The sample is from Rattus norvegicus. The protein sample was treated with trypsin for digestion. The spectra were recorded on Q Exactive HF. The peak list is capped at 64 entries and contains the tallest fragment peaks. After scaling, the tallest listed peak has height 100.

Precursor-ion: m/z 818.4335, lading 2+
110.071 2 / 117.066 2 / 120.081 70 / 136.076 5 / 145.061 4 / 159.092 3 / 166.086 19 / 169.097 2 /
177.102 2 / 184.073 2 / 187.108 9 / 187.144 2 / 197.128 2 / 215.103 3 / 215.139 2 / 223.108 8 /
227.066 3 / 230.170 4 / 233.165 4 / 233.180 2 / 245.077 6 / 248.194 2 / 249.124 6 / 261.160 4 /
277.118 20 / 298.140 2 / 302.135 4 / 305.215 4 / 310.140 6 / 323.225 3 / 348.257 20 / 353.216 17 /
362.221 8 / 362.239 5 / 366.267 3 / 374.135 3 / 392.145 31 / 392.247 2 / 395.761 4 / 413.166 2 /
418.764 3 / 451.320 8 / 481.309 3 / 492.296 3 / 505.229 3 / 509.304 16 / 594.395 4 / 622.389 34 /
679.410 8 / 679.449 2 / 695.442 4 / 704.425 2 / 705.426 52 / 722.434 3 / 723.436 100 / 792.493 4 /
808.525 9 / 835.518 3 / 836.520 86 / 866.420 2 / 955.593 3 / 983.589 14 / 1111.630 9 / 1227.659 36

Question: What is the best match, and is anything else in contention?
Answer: [TMTpro]-GFLTIFEDVSGF
Certainty: confident
Alternatives: n/a

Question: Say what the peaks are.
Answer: y(1) +F 166.086; y(2) +G 223.108; y(3) +S 310.140; b(1) +[TMTpro]-G 362.239; b(2) +F 509.304; b(3) +L 622.389; b(4) +T 723.436; b(5) +I 836.520; b(6) +F 983.589; b(8) +ED 1227.659; b(4)-H2O 705.426; a(2) 481.309; a(3) 594.395; a(4) 695.442; a(5) 808.525; a(6) 955.593; internal-SG-CO 117.066; internal-SG 145.061; internal-VS-H2O 169.097; internal-VS 187.108; internal-LT-CO 187.144; internal-LT-H2O 197.128; internal-DV 215.103; internal-LT 215.139; internal-ED-H2O 227.066; internal-FL-CO 233.165; internal-ED 245.077; internal-FE-CO 249.124; internal-FL 261.160; internal-FE 277.118; internal-DVS 302.135; internal-FED-H2O 374.135; internal-FED 392.145; internal-IFED 505.229; imm F 120.081; whole tag 305.215